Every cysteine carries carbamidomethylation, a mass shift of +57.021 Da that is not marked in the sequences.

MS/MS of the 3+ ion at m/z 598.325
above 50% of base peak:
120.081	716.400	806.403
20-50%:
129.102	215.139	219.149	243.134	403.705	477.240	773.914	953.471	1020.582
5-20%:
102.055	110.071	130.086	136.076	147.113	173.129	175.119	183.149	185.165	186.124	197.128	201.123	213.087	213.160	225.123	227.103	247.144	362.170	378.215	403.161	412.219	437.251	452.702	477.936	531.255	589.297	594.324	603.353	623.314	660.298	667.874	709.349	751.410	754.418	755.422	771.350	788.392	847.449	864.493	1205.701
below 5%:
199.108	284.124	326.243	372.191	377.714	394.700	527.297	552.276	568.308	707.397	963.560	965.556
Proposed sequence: VFDPEGKGVLKADYVR (prob. 99%)
Elemental formula: C82H129N21O24
Calculated monoisotopic mass: 1791.9519 Da
Cleavages seen: 13 of 15
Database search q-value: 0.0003
Protein match: Myosin regulatory light chain 2, ventricular/cardiac muscle isoform (MYL2, P10916)
Position in protein: 105-120
Species: Homo sapiens
Precursor neutral mass: 1791.953 Da
Stretches of unproven order: G6-K7, Y14-V15
Labelled peaks: 175.119 y1; 437.251 y3; 552.276 y4; 623.314 y5; 751.410 y6; 864.493 y7; 963.560 y8; 1020.582 y9; 1205.701 y11; 603.353 y11^2+; 667.874 y12^2+; 716.400 y13^2+; 477.936 y13^3+; 773.914 y14^2+; 847.449 y15^2+; 247.144 b2; 362.170 b3; 707.397 y13-18^2+; 219.149 a2; 185.165 VL-28 internal; 186.124 GK internal; 199.108 PE-28 internal; 213.087 DP internal; 213.160 VL internal; 227.103 PE internal; 284.124 PEG internal; 412.219 PEGK internal; 568.308 PEGKGV internal; 102.055 Imm-E; 120.081 Imm-F; 136.076 Imm-Y

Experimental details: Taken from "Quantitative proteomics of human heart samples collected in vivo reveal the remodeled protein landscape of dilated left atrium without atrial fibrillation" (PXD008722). The material is from Homo sapiens. The sample: material: right atrium biopsy; clinical group: mitral valve regurgitation; fraction: 10. Enzyme used for proteolysis: trypsin. Fragmentation: HCD; instrument: Q Exactive.